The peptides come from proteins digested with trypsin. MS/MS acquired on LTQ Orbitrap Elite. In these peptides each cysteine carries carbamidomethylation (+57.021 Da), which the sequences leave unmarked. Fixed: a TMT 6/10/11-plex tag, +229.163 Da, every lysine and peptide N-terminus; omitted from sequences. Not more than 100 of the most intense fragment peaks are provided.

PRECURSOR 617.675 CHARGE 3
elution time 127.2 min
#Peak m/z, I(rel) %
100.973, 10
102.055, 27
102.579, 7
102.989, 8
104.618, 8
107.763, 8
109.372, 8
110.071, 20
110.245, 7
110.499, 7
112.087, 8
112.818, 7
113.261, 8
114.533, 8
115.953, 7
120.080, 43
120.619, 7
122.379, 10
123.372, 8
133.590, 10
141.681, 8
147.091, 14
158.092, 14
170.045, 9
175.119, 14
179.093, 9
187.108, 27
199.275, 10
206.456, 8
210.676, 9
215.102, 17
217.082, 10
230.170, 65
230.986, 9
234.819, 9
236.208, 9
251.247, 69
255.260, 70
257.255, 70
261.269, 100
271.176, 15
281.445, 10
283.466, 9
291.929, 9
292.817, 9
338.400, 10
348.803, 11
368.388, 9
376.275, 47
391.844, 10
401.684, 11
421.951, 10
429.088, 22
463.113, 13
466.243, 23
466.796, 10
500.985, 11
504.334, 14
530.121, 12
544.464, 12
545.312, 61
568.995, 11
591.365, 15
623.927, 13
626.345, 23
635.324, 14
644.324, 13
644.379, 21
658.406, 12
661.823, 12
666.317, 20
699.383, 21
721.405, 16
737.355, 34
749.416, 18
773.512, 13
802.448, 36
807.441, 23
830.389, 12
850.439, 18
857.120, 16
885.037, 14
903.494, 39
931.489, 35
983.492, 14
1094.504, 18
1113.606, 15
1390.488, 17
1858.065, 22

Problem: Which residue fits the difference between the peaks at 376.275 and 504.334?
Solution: The gap amounts to 128.059; the matching residue is glutamine (Q) at residue mass 128.059.

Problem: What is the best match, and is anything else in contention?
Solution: LSDVTGELSESQK
Match confidence: secure, 99%

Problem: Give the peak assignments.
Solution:
| m/z | ion |
|---|---|
| 376.275 | y1 |
| 504.334 | y2 |
| 591.365 | y3 |
| 807.441 | y5 |
| 545.312 | b3 |
| 644.379 | b4 |
| 802.448 | b6 |
| 931.489 | b7 |
| 903.494 | y6-NH3 |
| 1113.606 | b9-H2O |
| 102.055 | imm(E) |
| 230.170 | intact tag |

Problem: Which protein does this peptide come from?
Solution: FHA domain-containing protein (MGAL_10B009428, A0A8B6FS94), residues 952 to 964.